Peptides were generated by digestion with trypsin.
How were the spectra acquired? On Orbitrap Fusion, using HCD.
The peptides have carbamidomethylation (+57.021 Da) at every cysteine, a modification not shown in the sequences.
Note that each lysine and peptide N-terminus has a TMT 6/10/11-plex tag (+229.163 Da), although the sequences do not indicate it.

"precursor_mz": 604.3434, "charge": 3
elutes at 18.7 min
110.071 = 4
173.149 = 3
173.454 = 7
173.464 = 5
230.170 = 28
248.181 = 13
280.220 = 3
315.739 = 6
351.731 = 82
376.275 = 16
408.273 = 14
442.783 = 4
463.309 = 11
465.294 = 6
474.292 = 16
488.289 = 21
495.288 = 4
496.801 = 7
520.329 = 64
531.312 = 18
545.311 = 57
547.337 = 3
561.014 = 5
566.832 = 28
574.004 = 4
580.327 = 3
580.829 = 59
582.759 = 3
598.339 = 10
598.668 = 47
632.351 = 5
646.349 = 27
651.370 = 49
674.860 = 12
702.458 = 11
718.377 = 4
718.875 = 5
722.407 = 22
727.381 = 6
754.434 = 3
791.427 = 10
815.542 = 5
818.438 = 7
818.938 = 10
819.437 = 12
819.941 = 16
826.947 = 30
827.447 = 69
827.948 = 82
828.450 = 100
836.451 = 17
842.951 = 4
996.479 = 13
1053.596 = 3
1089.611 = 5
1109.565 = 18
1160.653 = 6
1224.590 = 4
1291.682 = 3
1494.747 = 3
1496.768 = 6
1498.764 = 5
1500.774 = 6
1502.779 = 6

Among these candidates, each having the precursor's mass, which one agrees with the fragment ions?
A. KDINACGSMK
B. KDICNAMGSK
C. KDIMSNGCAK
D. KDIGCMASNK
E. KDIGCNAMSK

It's B: KDICNAMGSK. Series b and y, matched ions: 13 for A, 22 for B, 9 for C, 9 for D and 11 for E.

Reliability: firm, 99%
Fragment ions: 351.73 is b2^2, 520.33 is y3, 580.83 is b6^2, 545.31 is b5^2, 651.37 is y4, 598.67 is p-NH3^3, 230.17 is tag ion, 646.35 is b7^2, 722.41 is y5, 488.29 is b4^2, 1109.57 is y8, 836.45 is y6, 376.28 is y1, 408.27 is b3^2, 996.48 is y7, 674.86 is b8^2, 463.31 is y2, 702.46 is b2, 598.34 is p-H2O^3, 818.44 is y6-H2O, 1160.65 is b6, 815.54 is b3, 1089.61 is b5, 718.88 is b9^2+i, 1224.59 is y9, 718.38 is b9^2, 1291.68 is b7